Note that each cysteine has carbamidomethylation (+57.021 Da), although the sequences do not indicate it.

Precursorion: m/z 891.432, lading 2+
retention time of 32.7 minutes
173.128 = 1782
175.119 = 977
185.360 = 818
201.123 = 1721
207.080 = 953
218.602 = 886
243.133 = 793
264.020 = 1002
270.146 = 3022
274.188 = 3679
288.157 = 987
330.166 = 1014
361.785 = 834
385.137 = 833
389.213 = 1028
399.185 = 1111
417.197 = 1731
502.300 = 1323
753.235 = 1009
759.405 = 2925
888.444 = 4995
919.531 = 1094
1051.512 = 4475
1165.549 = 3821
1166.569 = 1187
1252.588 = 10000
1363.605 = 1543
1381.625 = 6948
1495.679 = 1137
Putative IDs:
  ISSLESNYEQELDVR [high]
Share of listed intensity explained: 83%
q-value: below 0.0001
Species: Ferrimicrobium acidiphilum
Precursor neutral mass: 1780.849 Da
Specificity: one end was not made by the enzyme
Order not shown by the fragments: I1-S2, Q10-E11
Labelled peaks:
173.13,a2
175.12,y1
201.12,b2
243.13,LE internal
270.15,b3-H2O
274.19,y2
288.16,b3
330.17,SLE internal
389.21,y3
417.20,SSLE internal
502.30,y4
759.41,y6
888.44,y7
1051.51,y8
1165.55,y9
1252.59,y10
1363.61,y11-H2O
1381.63,y11

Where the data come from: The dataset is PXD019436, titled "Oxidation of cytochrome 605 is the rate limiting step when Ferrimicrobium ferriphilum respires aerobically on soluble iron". The sample is from Ferrimicrobium acidiphilum DSM 19497. The sample: strain: DSM 19497; material: cells. Digestion was done with trypsin. Spectra were acquired by HCD fragmentation; the instrument was Orbitrap Fusion.